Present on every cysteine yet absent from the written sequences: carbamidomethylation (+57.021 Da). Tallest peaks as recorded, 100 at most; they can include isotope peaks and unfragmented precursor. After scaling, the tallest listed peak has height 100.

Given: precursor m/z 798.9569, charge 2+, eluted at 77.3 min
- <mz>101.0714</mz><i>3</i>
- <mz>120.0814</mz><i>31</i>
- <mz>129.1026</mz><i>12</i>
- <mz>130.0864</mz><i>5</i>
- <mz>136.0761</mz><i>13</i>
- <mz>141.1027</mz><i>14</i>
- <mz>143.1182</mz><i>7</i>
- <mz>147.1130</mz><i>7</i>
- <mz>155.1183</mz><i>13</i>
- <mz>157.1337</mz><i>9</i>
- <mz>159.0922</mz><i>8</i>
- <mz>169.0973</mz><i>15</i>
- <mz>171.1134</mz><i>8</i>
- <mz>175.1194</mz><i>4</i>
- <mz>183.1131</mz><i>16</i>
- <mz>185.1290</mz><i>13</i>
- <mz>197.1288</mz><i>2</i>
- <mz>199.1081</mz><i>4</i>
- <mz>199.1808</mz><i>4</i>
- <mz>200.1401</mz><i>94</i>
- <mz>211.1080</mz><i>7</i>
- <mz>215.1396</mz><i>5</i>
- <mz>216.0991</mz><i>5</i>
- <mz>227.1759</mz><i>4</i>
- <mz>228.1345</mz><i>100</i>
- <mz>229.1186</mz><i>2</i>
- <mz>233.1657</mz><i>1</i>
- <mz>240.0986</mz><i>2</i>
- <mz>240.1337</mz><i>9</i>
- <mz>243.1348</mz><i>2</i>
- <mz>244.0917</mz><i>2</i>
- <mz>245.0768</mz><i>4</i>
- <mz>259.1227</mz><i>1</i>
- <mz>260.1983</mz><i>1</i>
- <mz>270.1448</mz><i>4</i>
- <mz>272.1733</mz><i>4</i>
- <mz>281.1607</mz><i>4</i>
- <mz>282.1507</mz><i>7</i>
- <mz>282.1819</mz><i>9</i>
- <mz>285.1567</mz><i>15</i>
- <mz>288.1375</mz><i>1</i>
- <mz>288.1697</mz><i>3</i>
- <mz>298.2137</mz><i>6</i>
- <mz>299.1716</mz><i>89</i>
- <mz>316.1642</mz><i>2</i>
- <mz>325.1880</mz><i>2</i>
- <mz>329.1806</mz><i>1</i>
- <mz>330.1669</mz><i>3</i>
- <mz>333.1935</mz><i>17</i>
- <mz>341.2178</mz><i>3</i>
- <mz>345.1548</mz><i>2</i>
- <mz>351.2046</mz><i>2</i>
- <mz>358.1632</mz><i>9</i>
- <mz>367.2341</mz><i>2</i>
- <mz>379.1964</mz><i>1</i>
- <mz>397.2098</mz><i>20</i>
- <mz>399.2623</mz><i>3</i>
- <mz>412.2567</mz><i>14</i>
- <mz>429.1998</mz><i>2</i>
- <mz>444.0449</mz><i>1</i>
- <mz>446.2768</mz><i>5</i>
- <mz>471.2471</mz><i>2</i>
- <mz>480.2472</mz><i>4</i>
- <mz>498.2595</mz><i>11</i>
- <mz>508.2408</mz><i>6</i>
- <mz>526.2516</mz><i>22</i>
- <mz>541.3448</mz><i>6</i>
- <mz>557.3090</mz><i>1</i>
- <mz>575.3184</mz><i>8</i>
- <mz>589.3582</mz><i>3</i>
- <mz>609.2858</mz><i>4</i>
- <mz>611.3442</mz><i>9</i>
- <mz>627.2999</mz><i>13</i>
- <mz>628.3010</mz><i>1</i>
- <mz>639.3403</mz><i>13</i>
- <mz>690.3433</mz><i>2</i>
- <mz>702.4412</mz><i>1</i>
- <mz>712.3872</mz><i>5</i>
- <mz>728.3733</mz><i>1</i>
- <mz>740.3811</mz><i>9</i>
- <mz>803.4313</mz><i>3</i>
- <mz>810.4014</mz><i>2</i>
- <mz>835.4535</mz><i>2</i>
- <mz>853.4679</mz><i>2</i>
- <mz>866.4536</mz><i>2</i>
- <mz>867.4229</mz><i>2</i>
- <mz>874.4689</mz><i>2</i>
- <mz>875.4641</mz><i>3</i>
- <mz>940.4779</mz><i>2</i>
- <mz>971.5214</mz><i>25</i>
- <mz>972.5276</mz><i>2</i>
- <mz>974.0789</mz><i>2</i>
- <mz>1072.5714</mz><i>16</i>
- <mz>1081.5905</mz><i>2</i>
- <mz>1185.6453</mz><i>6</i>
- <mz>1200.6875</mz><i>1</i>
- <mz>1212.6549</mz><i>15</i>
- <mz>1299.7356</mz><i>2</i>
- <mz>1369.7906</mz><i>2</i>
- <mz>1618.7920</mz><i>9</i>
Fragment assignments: 129.1026 is y1-H2O; 130.0864 is y1-NH3; 141.1027 is internal-PA-CO; 147.1130 is y1; 157.1337 is internal-IA-CO; 159.0922 is immonium W; 169.0973 is internal-PA; 171.1134 is internal-TP-CO; 185.1290 is internal-IA; 197.1288 is internal-IT-H2O; 199.1081 is internal-TP; 199.1808 is internal-LI-CO; 200.1401 is a2; 211.1080 is b2-NH3; 215.1396 is internal-IT; 227.1759 is internal-LI; 228.1345 is b2; 229.1186 is internal-LD; 243.1348 is internal-EI; 245.0768 is internal-DE; 270.1448 is internal-TPA; 281.1607 is b3-H2O; 282.1819 is internal-PAL; 298.2137 is internal-IAL; 299.1716 is b3; 316.1642 is y2-NH3; 333.1935 is y2; 358.1632 is internal-LDE; 397.2098 is internal-PALD; 399.2623 is internal-ALIT; 412.2567 is b4; 429.1998 is internal-ALDE; 446.2768 is y3; 471.2471 is internal-LDEI; 526.2516 is internal-PALDE; 557.3090 is y4-H2O; 575.3184 is y4; 639.3403 is internal-PALDEI; 690.3433 is y5; 803.4313 is y6; 874.4689 is y7; 971.5214 is y8; 972.5276 is y8 13C; 1072.5714 is y9; 1185.6453 is y10
Assignment: NIALITPALDEIWK (prob. 99%)
Monoisotopic mass: 1595.8923 Da | Precursor error: +4.4 ppm | Intensity explained: 69% | Cleavages seen: 12 of 13 | Protein: 5'-Nucleotidase C-terminal domain-containing protein (HMPREF9195_01411, A0AA87NRB0) | Location: 305-318 | Neutral mass: 1595.899 Da | Residues whose order the peaks leave open: N1-I2

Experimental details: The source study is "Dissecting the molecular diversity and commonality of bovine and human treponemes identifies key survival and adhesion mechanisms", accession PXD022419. The proteins had been digested by trypsin. The mass spectrometer was Q Exactive.